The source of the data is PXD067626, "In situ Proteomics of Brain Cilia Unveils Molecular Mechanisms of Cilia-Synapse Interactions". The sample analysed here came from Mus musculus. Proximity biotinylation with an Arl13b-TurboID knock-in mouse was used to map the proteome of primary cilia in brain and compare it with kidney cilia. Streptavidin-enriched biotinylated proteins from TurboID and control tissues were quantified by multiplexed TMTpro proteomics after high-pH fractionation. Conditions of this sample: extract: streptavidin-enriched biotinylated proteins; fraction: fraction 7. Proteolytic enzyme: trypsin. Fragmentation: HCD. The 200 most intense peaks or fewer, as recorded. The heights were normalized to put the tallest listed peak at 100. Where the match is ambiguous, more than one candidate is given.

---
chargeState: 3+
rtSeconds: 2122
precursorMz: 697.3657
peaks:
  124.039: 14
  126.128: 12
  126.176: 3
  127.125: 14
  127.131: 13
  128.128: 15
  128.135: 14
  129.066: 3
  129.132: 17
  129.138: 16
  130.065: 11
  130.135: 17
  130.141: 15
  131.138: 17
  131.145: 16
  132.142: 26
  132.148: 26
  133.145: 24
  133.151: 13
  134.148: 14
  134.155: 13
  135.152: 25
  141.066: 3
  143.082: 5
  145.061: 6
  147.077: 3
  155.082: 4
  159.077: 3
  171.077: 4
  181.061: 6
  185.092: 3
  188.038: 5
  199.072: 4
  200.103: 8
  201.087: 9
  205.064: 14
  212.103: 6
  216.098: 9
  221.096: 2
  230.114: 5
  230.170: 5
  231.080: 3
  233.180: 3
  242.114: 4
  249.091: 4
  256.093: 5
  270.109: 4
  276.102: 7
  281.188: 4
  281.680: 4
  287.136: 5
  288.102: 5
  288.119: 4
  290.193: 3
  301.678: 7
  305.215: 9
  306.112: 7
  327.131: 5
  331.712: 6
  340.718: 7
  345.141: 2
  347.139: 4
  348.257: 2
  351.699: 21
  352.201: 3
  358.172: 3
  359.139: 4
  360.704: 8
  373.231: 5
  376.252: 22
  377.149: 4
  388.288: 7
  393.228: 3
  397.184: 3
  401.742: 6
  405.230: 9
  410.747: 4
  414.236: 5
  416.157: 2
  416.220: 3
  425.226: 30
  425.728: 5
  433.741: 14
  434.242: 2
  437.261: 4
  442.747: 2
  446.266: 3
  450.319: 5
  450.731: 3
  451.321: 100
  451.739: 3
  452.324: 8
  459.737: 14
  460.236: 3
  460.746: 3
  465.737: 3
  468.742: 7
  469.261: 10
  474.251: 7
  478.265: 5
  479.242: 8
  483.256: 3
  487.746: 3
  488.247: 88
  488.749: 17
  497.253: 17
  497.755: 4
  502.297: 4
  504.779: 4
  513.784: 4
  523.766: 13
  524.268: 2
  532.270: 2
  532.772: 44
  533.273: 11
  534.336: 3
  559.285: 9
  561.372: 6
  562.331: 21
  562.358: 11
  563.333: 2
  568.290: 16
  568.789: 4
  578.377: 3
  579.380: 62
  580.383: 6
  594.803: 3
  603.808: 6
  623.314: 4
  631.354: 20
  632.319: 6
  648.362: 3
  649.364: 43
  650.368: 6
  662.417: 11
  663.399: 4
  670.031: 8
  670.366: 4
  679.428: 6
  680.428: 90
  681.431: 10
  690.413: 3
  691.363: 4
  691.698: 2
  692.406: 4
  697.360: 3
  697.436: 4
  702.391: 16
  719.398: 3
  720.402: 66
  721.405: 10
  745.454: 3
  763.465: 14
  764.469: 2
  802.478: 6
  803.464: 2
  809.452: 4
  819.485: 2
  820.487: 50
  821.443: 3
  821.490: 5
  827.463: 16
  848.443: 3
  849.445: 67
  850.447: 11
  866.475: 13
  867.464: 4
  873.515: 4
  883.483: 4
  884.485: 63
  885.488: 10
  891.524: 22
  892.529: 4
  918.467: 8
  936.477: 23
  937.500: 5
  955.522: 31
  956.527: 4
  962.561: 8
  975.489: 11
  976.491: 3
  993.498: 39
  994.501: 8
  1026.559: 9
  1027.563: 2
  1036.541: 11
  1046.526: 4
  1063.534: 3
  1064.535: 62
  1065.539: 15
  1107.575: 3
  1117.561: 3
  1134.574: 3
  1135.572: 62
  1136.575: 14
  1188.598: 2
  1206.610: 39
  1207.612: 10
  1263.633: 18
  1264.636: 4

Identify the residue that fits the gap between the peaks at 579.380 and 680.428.
It works out to 101.048, which fits threonine (T) (residue mass 101.048).

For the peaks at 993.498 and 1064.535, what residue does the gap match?
Subtraction gives 71.037, which matches the residue mass of alanine (A) (71.037).

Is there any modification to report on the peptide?
Yes, the peptide has a TMTpro tag on the N-terminus, oxidation on M12 and a TMTpro tag on K15.

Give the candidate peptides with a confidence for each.
1. [TMTpro]-AWSAESGAAAGM[Oxidation]TQK[TMTpro] (99%)

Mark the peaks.
451.321 -> y1, 680.428 -> y3, 849.445 -> b5, 720.402 -> b4, 884.485 -> y5, 1064.535 -> b8, 1135.572 -> b9, 579.380 -> y2, 820.487 -> y5-CH4SO, 649.364 -> b3, 1206.610 -> b10, 993.498 -> b7, 955.522 -> y6, 132.148 -> reporter, 132.142 -> reporter, 135.152 -> reporter, 133.145 -> reporter, 936.477 -> b6, 891.524 -> y6-CH4SO, 376.252 -> b1, 562.331 -> b2, 631.354 -> b3-H2O, 1263.633 -> b11, 129.132 -> reporter, 130.135 -> reporter, 131.138 -> reporter, 131.145 -> reporter, 129.138 -> reporter, 702.391 -> b4-H2O, 827.463 -> y4, 130.141 -> reporter, 128.128 -> reporter, 1065.539 -> b8 isotope, 127.125 -> reporter, 433.741 -> y5-H2O++, 134.148 -> reporter, 1136.575 -> b9 isotope, 763.465 -> y4-CH4SO, 128.135 -> reporter, 205.064 -> internal GM[Oxidation], 134.155 -> reporter, 127.131 -> reporter, 133.151 -> reporter, 866.475 -> y5-H2O, 126.128 -> reporter, 975.489 -> b7-H2O, 562.358 -> y2-NH3, 850.447 -> b5 isotope, 662.417 -> y3-H2O, 1036.541 -> a8, 721.405 -> b4 isotope, 885.488 -> y5 isotope, 469.261 -> y6-H2O++, 681.431 -> y3 isotope, 1207.612 -> b10 isotope, 405.230 -> y4-H2O++, 201.087 -> internal AE, 1026.559 -> y7, 216.098 -> internal SGA, 305.215 -> whole tag, 200.103 -> internal GAA, 962.561 -> y7-CH4SO, 994.501 -> b7 isotope, 452.324 -> y1 isotope, 918.467 -> b6-H2O, 276.102 -> internal AGM[Oxidation], 306.112 -> internal GM[Oxidation]T, 340.718 -> y3++, 145.061 -> internal SG, 212.103 -> internal TQ-H2O, 580.383 -> y2 isotope, 650.368 -> b3 isotope, 561.372 -> y2-H2O, 331.712 -> y3-H2O++, 821.490 -> y5-CH4SO isotope, 414.236 -> y4++, 478.265 -> y6++, 143.082 -> internal AA, 230.114 -> internal TQ, 287.136 -> internal SGAA, 288.102 -> internal GM[Oxidation]T-H2O, 270.109 -> internal SAE-H2O, 359.139 -> internal M[Oxidation]TQ-H2O, 249.091 -> internal M[Oxidation]T, 410.747 -> y5-CH4SO++, 956.527 -> y6 isotope, 504.779 -> y7-H2O++, 1264.636 -> b11 isotope, 867.464 -> y5-NH3, 377.149 -> internal M[Oxidation]TQ, 692.406 -> a4, 1046.526 -> b8-H2O, 892.529 -> y6-CH4SO isotope, 281.680 -> y2-NH3++, 513.784 -> y7++, 288.119 -> internal SAE, 663.399 -> y3-NH3, 691.363 -> parent-H2O+++, 809.452 -> y4-H2O, 347.139 -> internal AAGM[Oxidation], 1107.575 -> a9, 129.066 -> internal GA, 141.066 -> internal SA-H2O, 1117.561 -> b9-H2O, 446.266 -> y6-CH4SO++, 159.077 -> internal SA, 231.080 -> internal M[Oxidation]T-H2O, 534.336 -> a2, 976.491 -> b7-H2O isotope, 290.193 -> y2++, 348.257 -> a1, 345.141 -> internal AESG, 221.096 -> internal M[Oxidation]T-CO, 434.242 -> y5-H2O++ isotope, 1027.563 -> y7 isotope, 563.333 -> b2 isotope, 691.698 -> parent-H2O+++ isotope, 764.469 -> y4-CH4SO isotope, 442.747 -> y5++, 1188.598 -> b10-H2O